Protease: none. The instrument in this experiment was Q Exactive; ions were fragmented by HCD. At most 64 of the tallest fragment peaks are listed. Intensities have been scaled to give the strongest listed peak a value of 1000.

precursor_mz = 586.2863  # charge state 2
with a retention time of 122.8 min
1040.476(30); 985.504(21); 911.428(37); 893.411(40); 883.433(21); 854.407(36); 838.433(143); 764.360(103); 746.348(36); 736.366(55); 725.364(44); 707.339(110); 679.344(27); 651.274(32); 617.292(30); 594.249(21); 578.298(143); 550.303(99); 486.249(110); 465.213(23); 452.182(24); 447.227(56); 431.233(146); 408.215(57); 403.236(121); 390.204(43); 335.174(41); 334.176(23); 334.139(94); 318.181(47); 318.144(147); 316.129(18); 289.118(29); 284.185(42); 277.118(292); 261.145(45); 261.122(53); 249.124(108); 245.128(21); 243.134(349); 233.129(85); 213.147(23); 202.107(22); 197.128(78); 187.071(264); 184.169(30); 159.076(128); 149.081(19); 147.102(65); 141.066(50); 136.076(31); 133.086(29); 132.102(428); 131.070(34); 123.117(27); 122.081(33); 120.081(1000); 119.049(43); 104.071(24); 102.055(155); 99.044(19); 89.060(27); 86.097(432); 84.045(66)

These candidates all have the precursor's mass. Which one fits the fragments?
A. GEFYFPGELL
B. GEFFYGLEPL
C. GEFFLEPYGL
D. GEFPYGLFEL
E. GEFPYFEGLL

D, peptide GEFPYGLFEL.

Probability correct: 0.99
Fragment annotation:
imm E-H2O	84.045
imm L/I	86.097
imm E	102.055
imm F	120.081
y1	132.102
imm Y	136.076
a2	159.076
b2	187.071
PY-CO internal	233.129
y2-H2O	243.134
FP internal	245.128
EF-CO internal	249.124
PY internal	261.122
y2	261.145
EF internal	277.118
b3-H2O	316.129
PYG internal	318.144
GLF internal	318.181
b3	334.139
YGL internal	334.176
y3-H2O	390.204
y3	408.215
GLFE internal	447.227
FPYG internal	465.213
PYGLF internal	578.298
b5	594.249
b6	651.274
PYGLFE internal	707.339
a7	736.366
b7-H2O	746.348
b7	764.360
y7	838.433
a8	883.433
b8-H2O	893.411
b8	911.428
y8	985.504
b9	1040.476